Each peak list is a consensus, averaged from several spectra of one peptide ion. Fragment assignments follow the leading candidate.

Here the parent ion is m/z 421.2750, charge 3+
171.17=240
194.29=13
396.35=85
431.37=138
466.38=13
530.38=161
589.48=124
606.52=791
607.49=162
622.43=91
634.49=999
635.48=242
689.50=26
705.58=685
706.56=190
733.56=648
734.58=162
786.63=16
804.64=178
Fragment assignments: 396.35 is a(4), 634.49 is b(6), 635.48 is b(6)+i, 733.56 is b(7), 734.58 is b(7)+i
What it could be: {"RPIGPLVVVGVR": "fairly high"}
Mods: none
Monoisotopic mass: 1260.8030 Da

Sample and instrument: Material from Zea mays was analysed. Fragmentation used: HCD. Fragment tolerance: 0.5 m/z.